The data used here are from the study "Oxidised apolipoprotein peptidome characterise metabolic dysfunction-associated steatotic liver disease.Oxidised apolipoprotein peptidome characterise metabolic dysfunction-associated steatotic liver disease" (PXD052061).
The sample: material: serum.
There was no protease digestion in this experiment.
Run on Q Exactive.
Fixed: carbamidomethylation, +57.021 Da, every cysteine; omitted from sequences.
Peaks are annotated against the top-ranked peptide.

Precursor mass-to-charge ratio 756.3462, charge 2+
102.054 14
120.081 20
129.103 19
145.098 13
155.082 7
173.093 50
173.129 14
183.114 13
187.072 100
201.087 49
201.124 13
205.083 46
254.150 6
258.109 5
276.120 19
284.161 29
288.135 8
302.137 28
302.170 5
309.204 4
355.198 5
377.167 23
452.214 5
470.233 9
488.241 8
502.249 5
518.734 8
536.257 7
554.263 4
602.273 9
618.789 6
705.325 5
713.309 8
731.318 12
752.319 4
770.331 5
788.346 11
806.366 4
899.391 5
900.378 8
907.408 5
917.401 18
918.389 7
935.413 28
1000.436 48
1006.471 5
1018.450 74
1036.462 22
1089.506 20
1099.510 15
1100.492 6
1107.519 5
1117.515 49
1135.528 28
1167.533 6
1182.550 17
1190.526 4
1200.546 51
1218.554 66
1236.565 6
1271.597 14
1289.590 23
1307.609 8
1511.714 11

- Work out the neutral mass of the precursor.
  1510.678 Da. Working: subtract the proton mass 1.00728 from the m/z, then multiply by 2.

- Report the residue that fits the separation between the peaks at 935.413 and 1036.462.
  The spacing of 101.049 matches threonine (T), whose residue mass is 101.048.

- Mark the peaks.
  205.08 y2 +EG, 276.12 y3 +A, 377.17 y4 +T, 488.24 b4, 602.27 b5 +N, 731.32 b6 +E, 788.35 b7 +G, 935.41 b8 +F, 1036.46 b9 +T, 518.73 b9^2, 1135.53 b10 +V, 1236.57 b11 +T, 618.79 b11^2, 1307.61 b12 +A, 187.07 y2-18, 258.11 y3-18, 470.23 b4-18, 713.31 b6-18, 770.33 b7-18, 917.40 b8-18, 918.39 b8-17, 1018.45 b9-18, 1117.52 b10-18, 1218.55 b11-18, 1289.59 b12-18, 102.05 a1, 145.10 TA-28 internal, 155.08 TA-18 internal, 173.09 TA internal, 173.13 TV-28 internal, 183.11 TV-18 internal, 201.09 AE internal, 201.12 TV internal, 284.16 TVT-18 internal, 302.14 TAE internal, 302.17 TVT internal, 120.08 F immonium

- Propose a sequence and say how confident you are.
  1. ETKENEGFTVTAEG - almost certain

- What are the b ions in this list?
  b4, b5, b6, b7, b8, b9, b10, b11 and b12.

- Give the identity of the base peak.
  That's y2-18 at m/z 187.072, in other words the last 2 residues (EG), charge 1+ after loss of water.

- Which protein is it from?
  Complement C3 (C3, P01024), residues 1323 to 1336.

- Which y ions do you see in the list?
  y2, y3 and y4.